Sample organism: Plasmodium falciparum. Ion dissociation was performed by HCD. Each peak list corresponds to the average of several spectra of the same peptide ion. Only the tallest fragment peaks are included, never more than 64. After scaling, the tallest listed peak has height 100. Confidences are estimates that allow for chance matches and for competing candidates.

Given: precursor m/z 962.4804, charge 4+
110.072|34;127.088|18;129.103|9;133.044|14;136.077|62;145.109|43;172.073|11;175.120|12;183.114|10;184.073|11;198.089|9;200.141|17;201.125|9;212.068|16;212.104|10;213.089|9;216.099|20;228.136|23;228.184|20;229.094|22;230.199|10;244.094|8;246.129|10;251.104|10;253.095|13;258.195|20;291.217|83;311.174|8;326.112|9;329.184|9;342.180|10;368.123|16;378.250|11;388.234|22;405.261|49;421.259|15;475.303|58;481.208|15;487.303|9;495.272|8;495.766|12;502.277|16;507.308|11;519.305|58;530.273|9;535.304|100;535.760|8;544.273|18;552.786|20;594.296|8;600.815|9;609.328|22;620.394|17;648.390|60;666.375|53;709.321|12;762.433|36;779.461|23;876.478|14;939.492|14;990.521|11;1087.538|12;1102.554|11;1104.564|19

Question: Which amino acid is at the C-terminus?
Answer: That is lysine (K).

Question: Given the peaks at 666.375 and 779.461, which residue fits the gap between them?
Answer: The difference is 113.086, which corresponds to leucine or isoleucine (L/I), residue mass 113.084.

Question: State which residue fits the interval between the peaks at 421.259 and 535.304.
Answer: A residue mass of 114.043, that of asparagine (N), matches the observed gap of 114.045.

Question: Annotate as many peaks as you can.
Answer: 291.217 = y1 +K[iTRAQ4plex] | 405.261 = y2 +N | 519.305 = y3 +N | 666.375 = y4 +F | 779.461 = y5 +L | 939.492 = y6 +C[Carbamidomethyl] | 1102.554 = y7 +Y | 258.195 = b1 +[iTRAQ4plex]-I | 421.259 = b2 +Y | 535.304 = b3 +N | 648.390 = b4 +I | 762.433 = b5 +N | 876.478 = b6 +N | 990.521 = b7 +N | 1104.564 = b8 +N | 388.234 = y2-NH3 | 502.277 = y3-NH3 | 230.199 = a1 | 507.308 = a3 | 620.394 = a4 | 198.089 = internal-NT-H2O | 200.141 = internal-NI-CO | 216.099 = internal-NT | 228.136 = internal-NI | 229.094 = internal-NN | 253.095 = internal-HD | 311.174 = internal-INT-H2O | 329.184 = internal-INT | 342.180 = internal-NIN | 368.123 = internal-HDD | 481.208 = internal-LHDD | 110.072 = immonium H | 133.044 = immonium C(cam) | 136.077 = immonium Y | 145.109 = intact tag

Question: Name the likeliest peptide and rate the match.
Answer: [iTRAQ4plex]-IYNINNNNLINTYTNLHDDLIDYC[Carbamidomethyl]LFNNK[iTRAQ4plex] - 99%

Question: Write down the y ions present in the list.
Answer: y1, y2, y3, y4, y5, y6 and y7.

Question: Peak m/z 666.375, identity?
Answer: Ion: y4. m/z: 666.375. Corresponds to the last 4 residues (FNNK), charge 1+.

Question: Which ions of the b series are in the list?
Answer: b1, b2, b3, b4, b5, b6, b7 and b8.